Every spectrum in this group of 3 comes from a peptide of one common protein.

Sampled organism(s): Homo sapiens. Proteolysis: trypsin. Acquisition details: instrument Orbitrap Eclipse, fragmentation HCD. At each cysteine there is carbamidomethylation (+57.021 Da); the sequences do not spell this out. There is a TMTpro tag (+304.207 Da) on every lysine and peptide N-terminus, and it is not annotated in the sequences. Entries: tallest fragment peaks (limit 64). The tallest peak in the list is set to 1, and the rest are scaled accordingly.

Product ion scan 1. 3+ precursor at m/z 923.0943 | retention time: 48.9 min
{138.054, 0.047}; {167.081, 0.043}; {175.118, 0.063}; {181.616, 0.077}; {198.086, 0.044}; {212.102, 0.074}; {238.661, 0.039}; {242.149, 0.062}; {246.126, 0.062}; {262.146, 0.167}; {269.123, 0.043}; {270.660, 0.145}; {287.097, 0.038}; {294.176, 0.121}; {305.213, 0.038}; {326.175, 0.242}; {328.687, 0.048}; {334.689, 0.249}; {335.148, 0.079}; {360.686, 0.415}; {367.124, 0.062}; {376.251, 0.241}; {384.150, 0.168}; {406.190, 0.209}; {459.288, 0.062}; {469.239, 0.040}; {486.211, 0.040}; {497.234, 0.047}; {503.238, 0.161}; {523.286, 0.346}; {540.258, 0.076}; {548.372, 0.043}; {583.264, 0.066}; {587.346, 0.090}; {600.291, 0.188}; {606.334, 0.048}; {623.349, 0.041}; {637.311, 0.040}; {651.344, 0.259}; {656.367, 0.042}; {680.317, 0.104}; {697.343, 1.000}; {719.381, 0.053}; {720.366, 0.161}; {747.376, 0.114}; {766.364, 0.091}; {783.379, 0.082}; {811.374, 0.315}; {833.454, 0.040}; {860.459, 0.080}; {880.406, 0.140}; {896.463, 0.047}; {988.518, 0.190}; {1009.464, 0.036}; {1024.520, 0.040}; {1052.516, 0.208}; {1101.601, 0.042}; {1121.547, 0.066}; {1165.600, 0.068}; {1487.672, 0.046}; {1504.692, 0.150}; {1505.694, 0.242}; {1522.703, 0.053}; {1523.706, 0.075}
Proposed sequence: AM(ox)QCIQIPNGDLQNS(ph)PPPACR (confidence 99%)
Fragment annotation:
175.118 → y1
212.102 → internal-PN
242.149 → internal-IQ
269.123 → internal-PNG
287.097 → internal-NGD
305.213 → cleaved tag
335.148 → y2
376.251 → b1
384.150 → internal-PNGD
406.190 → y3
459.288 → b2-CH4SO
486.211 → y4-NH3
497.234 → internal-PNGDL
503.238 → y4
523.286 → b2
583.264 → y5-NH3
587.346 → b3-CH4SO
600.291 → y5
623.349 → a3
651.344 → b3
680.317 → y6-NH3
697.343 → y6
747.376 → b4-CH4SO
766.364 → y7-H3PO4
783.379 → a4
811.374 → b4
860.459 → b5-CH4SO
880.406 → y8-H3PO4
988.518 → b6-CH4SO
1024.520 → a6
1052.516 → b6
1101.601 → b7-CH4SO
1121.547 → y10-H3PO4
1165.600 → b7
1504.692 → y14-H3PO4
1505.694 → y14-H3PO4 isotope

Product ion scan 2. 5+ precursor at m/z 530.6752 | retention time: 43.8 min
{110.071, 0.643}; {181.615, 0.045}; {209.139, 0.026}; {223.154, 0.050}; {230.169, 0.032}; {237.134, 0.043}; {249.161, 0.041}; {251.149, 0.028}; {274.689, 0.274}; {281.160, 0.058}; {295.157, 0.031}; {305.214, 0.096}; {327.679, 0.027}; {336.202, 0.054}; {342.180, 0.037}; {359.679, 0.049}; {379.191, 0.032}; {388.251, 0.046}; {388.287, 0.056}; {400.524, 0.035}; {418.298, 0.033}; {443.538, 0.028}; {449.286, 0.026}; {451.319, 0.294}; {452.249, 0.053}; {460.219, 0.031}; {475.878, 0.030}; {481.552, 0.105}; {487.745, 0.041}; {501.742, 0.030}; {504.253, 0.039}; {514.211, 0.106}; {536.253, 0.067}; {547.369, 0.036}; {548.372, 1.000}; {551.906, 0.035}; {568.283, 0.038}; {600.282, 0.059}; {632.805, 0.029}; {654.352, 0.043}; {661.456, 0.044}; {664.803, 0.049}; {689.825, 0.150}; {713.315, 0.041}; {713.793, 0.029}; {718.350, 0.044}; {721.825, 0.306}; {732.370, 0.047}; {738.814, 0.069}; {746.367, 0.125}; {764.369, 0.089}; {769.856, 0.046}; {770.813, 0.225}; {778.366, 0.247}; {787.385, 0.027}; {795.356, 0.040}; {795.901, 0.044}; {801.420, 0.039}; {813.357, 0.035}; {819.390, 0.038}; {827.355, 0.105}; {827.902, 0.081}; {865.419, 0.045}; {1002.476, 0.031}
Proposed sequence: M(ox)HEFHS(ph)QENLVVHIPK (confidence 99%)
Fragment annotation:
110.071 → Imm-H
209.139 → internal-VH-CO
223.154 → internal-HI-CO
237.134 → internal-VH
251.149 → internal-HI
274.689 → y2²⁺
295.157 → b2²⁺
305.214 → cleaved tag
336.202 → internal-VVH
359.679 → b3²⁺
449.286 → internal-LVVH
451.319 → y1
452.249 → b1
501.742 → b5²⁺
514.211 → b9³⁺
536.253 → b6-H3PO4²⁺
548.372 → y2
551.906 → b10³⁺
600.282 → b7-H3PO4²⁺
654.352 → b3-CH4SO
661.456 → y3
664.803 → b8-H3PO4²⁺
713.793 → b8²⁺
718.350 → b3
721.825 → b9-H3PO4²⁺
770.813 → b9²⁺
778.366 → b10-H3PO4²⁺
801.420 → b4-CH4SO
827.355 → b10²⁺
827.902 → b11-H3PO4²⁺
865.419 → b4
1002.476 → b5

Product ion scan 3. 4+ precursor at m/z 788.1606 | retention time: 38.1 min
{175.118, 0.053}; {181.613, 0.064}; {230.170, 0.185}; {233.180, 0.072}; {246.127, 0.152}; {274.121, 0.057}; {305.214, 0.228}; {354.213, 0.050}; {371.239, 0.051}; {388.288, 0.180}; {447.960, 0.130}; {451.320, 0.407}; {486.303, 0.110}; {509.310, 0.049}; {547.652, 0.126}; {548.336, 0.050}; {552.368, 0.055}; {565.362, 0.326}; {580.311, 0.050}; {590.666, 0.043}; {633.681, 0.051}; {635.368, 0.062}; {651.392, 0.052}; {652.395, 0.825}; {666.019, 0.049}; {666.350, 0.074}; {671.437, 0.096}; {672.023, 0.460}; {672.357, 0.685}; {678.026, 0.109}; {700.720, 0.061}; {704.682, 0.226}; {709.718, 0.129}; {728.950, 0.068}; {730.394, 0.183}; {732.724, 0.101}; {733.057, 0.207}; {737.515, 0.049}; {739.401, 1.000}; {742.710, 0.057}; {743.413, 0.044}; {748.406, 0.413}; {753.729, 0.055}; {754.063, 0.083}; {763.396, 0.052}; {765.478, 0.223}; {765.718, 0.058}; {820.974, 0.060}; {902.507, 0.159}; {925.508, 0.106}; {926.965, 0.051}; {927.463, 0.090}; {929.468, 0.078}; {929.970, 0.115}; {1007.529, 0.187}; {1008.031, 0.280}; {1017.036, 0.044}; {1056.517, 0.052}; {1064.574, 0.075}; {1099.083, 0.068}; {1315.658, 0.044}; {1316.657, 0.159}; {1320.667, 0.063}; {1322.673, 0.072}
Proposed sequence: KKGDDS(ph)DEEDLCISNK (confidence 99%)
Fragment annotation:
305.214 → cleaved tag
447.960 → b4³⁺
451.320 → y1
486.303 → b5³⁺
548.336 → y2-NH3
565.362 → y2
580.311 → b7³⁺
635.368 → y3-NH3
652.395 → y3
671.437 → b4²⁺
704.682 → b10³⁺
728.950 → b5²⁺
737.515 → b1
765.478 → y4
820.974 → b7-H3PO4²⁺
925.508 → y5
1007.529 → b10-H3PO4²⁺
1008.031 → b10-H3PO4²⁺ isotope
1056.517 → b10²⁺

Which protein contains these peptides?
StAR-related lipid transfer protein 13 (STARD13, Q9Y3M8).

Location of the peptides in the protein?
KKGDDSDEEDLCISNK (128-143), AMQCIQIPNGDLQNSPPPACR (300-320), MHEFHSQENLVVHIPK (384-399).

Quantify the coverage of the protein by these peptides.
Coverage by residue: 53 of 1113 (5%).